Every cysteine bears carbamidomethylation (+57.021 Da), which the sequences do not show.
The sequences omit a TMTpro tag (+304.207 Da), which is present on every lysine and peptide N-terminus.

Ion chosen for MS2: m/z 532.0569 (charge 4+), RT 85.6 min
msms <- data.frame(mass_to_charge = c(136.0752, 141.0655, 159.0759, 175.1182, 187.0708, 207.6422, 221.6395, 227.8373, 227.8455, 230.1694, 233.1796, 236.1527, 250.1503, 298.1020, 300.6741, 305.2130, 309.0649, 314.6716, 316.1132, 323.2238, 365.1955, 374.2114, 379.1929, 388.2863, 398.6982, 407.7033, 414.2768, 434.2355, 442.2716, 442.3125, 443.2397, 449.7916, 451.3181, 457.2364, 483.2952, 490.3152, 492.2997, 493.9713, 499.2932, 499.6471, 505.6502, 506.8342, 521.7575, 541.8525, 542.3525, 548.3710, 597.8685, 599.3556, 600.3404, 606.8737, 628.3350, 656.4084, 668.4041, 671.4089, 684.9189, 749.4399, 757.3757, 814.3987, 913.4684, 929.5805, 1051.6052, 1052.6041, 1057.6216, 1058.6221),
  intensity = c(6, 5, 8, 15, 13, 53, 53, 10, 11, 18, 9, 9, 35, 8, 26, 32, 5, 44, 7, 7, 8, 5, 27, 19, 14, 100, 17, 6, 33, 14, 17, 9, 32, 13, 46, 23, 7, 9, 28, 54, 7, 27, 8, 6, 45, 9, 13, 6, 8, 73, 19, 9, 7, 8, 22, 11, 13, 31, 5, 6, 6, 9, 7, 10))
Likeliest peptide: HGEEGVEAEKK
Conf.: very high, 99%
Formula: C74[13C]21H156N18[15N]6O29
Error: -0.6 ppm
Share of listed intensity explained: 62%
Backbone bonds with an ion: 10 of 10
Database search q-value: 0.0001
Protein match: Damage-control phosphatase ARMT1 (ARMT1, Q9H993)
Residues: 47-57
Ions assigned:
159.08	GE-CO internal
187.07	GE internal
221.64	b1 2+
250.15	b2 2+
298.10	GEE-H2O internal
305.21	tag ion
314.67	b3 2+
316.11	GEE internal
379.19	b4 2+
398.70	b5-H2O 2+
407.70	b5 2+
414.28	a1
442.27	b1
442.31	y2 2+
451.32	y1
457.24	b6 2+
499.29	b2
506.83	y3 2+
521.76	b7 2+
542.35	y4 2+
597.87	y5-H2O 2+
600.34	a3
606.87	y5 2+
628.34	b3
656.41	y6 2+
684.92	y7 2+
749.44	y8 2+
757.38	b4
814.40	b5
913.47	b6

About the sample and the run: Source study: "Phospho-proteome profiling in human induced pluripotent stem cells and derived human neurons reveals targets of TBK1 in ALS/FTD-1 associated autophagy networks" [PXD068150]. Species sampled: Homo sapiens. Sample conditions: method: TMTpro 18-plex, Orbitrap HCD MS2. The protein sample was treated with trypsin for digestion. Peptides were fragmented with HCD.